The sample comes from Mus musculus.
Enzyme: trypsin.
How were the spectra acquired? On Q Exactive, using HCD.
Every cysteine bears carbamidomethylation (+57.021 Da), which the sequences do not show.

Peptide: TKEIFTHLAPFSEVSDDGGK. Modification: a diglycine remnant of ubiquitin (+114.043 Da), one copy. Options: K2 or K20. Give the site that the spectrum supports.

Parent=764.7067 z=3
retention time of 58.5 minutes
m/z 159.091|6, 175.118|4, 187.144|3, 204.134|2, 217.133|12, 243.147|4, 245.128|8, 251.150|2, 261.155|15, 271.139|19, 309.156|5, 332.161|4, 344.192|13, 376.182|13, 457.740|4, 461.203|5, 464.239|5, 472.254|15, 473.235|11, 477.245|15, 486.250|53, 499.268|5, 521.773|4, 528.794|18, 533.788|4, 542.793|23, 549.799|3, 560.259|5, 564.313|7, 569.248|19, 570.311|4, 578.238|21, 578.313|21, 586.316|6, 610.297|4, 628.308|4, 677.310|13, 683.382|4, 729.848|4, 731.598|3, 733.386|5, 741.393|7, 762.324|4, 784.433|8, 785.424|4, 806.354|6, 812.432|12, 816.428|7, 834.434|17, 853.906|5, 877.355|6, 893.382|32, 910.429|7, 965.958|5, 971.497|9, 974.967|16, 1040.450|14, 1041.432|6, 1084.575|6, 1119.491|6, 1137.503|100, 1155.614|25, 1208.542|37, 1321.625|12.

For b7^2+ at 486.250, y11 at 1137.503 and y12 at 1208.542, K2 gives a match and placement on K20 gives none. site: K2 | peptide: TK[+114.0429]EIFTHLAPFSEVSDDGGK.

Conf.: 99%
Ion assignments: 204.134: y2 +GK; 261.155: y3 +G; 376.182: y4 +D; 578.238: y6 +SD; 677.310: y7 +V; 806.354: y8 +E; 893.382: y9 +S; 1040.450: y10 +F; 1137.503: y11 +P; 1208.542: y12 +A; 1321.625: y13 +L; 729.848: y14^2+ +H; 853.906: y16^2+ +FT; 974.967: y18^2+ +EI; 344.192: b2 +TK[+114.0429]; 473.235: b3 +E; 586.316: b4 +I; 733.386: b5 +F; 834.434: b6 +T; 971.497: b7 +H; 486.250: b7^2+; 1084.575: b8 +L; 542.793: b8^2+; 1155.614: b9 +A; 578.313: b9^2+; 243.147: y3-18; 1119.491: y11-18; 965.958: y18-18^2+; 816.428: b6-18; 477.245: b7-18^2+; 533.788: b8-18^2+; 217.133: internal-PF-28; 245.128: internal-PF; 251.150: internal-HL; 332.161: internal-PFS; 461.203: internal-PFSE; 499.268: internal-IFTH